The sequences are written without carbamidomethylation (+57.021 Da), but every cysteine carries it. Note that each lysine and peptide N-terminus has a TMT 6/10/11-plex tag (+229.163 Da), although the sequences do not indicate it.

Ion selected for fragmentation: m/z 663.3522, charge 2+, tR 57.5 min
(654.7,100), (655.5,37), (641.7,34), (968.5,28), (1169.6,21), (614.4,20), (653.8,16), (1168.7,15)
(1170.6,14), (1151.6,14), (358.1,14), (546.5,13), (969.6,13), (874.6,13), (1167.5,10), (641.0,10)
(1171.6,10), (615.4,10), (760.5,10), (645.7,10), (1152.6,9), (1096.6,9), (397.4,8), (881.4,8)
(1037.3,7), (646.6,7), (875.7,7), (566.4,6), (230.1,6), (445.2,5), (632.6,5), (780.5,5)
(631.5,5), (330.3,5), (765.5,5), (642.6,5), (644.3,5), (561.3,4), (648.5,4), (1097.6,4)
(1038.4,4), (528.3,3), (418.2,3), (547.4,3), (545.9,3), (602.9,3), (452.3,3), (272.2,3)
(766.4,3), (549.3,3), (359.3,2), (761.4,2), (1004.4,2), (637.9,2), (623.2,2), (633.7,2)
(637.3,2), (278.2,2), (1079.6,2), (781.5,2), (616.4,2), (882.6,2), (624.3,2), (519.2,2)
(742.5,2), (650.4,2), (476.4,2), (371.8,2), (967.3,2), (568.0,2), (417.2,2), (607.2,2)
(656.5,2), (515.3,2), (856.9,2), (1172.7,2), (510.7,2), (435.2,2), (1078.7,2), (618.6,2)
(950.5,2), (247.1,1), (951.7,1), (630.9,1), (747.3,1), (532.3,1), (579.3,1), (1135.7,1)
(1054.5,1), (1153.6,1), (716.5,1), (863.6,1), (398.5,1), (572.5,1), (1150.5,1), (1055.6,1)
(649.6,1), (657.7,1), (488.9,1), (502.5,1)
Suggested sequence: QSTITNYNR - 0.99
Modifications: only the fixed ones
Formula: C53[13C]4H93N16[15N]O19
Theoretical neutral mass: 1324.6938 Da
Error: -3.0 ppm
Backbone bonds with an ion: 6 of 8
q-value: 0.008
Protein: Coiled-coil domain 40 molecular ruler complex subunit (ccdc40, A0A671TGZ0)
Protein's organism: Sparus aurata
Observed mass: 1324.690 Da
Fragment matches:
- 272.2: y2-NH3
- 330.3: a1
- 358.1: b1
- 359.3: b1 isotope
- 445.2: b2
- 452.3: y3
- 528.3: b3-H2O
- 546.5: b3
- 547.4: b3 isotope
- 549.3: y4-NH3
- 566.4: y4
- 654.7: precursor-H2O 2+
- 760.5: b5
- 761.4: b5 isotope
- 780.5: y6
- 781.5: y6 isotope
- 874.6: b6
- 875.7: b6 isotope
- 881.4: y7
- 882.6: y7 isotope
- 968.5: y8
- 969.6: y8 isotope
- 1151.6: b8
- 1152.6: b8 isotope

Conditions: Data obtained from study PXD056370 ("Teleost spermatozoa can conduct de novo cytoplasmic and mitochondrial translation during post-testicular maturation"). The sample originates from Sparus aurata. Protease: trypsin. The fragments were produced by CID. Low-resolution MS/MS; allow 0.5 m/z on fragment masses.